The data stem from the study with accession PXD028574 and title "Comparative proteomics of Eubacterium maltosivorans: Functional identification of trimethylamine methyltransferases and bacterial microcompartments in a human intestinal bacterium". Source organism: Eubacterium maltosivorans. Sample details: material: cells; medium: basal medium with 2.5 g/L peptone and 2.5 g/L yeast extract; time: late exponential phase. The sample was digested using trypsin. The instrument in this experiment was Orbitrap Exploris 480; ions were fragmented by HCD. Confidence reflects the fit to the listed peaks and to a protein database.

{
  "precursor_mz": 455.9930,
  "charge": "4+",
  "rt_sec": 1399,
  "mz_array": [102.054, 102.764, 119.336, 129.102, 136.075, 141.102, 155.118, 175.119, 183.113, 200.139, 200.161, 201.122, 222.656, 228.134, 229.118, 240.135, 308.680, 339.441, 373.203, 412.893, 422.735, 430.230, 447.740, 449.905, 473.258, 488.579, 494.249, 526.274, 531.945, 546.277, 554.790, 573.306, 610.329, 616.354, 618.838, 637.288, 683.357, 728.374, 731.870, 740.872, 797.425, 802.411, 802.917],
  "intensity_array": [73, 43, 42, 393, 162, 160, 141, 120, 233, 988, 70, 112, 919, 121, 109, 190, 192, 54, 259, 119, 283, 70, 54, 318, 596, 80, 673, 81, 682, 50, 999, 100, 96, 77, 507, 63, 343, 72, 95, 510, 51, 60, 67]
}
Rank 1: NILDEKYTVEGDLRR
Confidence: secure
Mods: none
Calculated monoisotopic mass: 1819.9428 Da
Precursor error: +0.0 ppm
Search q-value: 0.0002
Source protein: Small ribosomal subunit protein uS13 (rpsM, A0A4P9C8H4)
Taxon: Eubacterium maltosivorans
Residues the ladder does not order: N1-I2, G11-D12, L13-R14
Assigned peaks: 175.119 is y1 +R, 222.656 is y3 2+ +LR, 616.354 is y5 +GD, 308.680 is y5 2+, 373.203 is y6 2+ +E, 422.735 is y7 2+ +V, 473.258 is y8 2+ +T, 554.790 is y9 2+ +Y, 618.838 is y10 2+ +K, 412.893 is y10 3+, 683.357 is y11 2+ +E, 740.872 is y12 2+ +D, 494.249 is y12 3+, 531.945 is y13 3+ +L, 228.134 is b2 +NI, 728.374 is y6-NH3, 546.277 is y9-NH3 2+, 610.329 is y10-NH3 2+, 731.870 is y12-H2O 2+, 200.139 is a2, 183.113 is internal-TV-H2O, 201.122 is internal-TV, 229.118 is internal-LD, 102.054 is Imm-E, 136.075 is Imm-Y